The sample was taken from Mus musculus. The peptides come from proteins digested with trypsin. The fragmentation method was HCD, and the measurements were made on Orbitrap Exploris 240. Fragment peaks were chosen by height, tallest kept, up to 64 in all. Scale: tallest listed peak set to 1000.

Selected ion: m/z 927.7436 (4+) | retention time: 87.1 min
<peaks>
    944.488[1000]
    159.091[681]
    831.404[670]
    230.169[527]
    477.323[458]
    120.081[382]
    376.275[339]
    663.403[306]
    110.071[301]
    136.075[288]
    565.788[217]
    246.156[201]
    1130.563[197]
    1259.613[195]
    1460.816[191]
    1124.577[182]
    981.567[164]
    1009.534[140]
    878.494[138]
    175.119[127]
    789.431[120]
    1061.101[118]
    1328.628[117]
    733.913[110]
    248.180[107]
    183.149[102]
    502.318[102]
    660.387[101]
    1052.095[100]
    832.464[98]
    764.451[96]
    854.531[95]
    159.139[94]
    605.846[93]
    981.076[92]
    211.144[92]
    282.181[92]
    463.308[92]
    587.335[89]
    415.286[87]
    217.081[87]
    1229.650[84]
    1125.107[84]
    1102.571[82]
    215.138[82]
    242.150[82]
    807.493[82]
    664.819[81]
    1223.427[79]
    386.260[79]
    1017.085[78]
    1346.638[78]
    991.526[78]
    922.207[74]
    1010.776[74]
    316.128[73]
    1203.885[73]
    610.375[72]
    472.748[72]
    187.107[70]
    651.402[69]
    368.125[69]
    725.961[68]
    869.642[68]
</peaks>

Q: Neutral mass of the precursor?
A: (m/z − 1.00728) × 4 = 3706.945 Da.

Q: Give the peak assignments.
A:
m/z 376.28: y1 +K[TMT6plex]
m/z 477.32: y2 +T
m/z 663.40: y3 +W
m/z 764.45: y4 +T
m/z 878.49: y5 +N
m/z 1009.53: y6 +M
m/z 1460.82: y11
m/z 981.57: y14 2+ +SGK[TMT6plex]
m/z 1017.09: y15 2+ +A
m/z 587.34: b4
m/z 831.40: b6 +ED
m/z 944.49: b7 +L
m/z 1130.56: b8 +W
m/z 1259.61: b9 +E
m/z 1346.64: b10 +S
m/z 1124.58: b17 2+
m/z 1229.65: b19 2+ +PI
m/z 991.53: y6-H2O
m/z 1052.10: y16-NH3 2+
m/z 1328.63: b10-H2O
m/z 1102.57: a8
m/z 183.15: internal-PI-CO
m/z 211.14: internal-PI
m/z 217.08: internal-ES
m/z 242.15: internal-AAV
m/z 282.18: internal-PIA
m/z 316.13: internal-WE
m/z 415.29: internal-GK[TMT6plex]
m/z 502.32: internal-SGK[TMT6plex]
m/z 159.09: W immonium
m/z 230.17: tag ion

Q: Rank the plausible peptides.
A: [TMT6plex]-NAATEDLWESLESASGK[TMT6plex]PIAAVMNTWTK[TMT6plex] [confident]

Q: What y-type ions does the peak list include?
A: y1, y2, y3, y4, y5, y6, y11, y14 and y15.

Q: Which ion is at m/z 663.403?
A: m/z 663.403: y3, the last 3 residues (WTK), charge 1+.

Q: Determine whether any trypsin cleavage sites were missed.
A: Missed sites: 0.